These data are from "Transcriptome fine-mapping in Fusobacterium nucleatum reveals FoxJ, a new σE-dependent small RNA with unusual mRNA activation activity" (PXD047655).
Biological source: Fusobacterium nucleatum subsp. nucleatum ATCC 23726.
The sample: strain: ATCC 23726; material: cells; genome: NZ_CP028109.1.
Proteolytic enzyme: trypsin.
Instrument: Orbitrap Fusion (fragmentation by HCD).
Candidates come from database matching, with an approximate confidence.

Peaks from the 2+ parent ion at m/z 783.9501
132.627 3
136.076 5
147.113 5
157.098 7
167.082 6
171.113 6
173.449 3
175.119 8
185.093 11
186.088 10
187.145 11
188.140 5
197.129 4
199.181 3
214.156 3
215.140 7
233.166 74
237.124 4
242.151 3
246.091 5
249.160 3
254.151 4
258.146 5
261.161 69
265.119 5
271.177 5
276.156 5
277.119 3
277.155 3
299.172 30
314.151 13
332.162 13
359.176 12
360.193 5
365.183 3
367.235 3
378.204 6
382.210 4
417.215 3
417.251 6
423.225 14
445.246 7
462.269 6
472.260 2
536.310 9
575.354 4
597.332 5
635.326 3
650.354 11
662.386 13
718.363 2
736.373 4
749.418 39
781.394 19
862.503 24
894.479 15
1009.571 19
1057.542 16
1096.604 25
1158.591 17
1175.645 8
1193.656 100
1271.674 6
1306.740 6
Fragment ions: 157.098 is internal PS-CO, 167.082 is internal PS-H2O, 175.119 is y1, 185.093 is internal PS, 233.166 is a2, 261.161 is b2, 314.151 is internal PSF-H2O, 332.162 is internal PSF, 445.246 is y4-NH3, 462.269 is y4, 575.354 is y5, 597.332 is y11++, 662.386 is y6, 749.418 is y7, 862.503 is y8, 1009.571 is y9, 1096.604 is y10, 1175.645 is y11-H2O, 1193.656 is y11, 1306.740 is y12
Plausible peptides:
#1 IFIPSFLSSLSTVR | near certain
Formula: C74H119N17O20
Share of listed intensity explained: 60%
Bond coverage: 10 of 13
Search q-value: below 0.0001
Observed mass: 1565.886 Da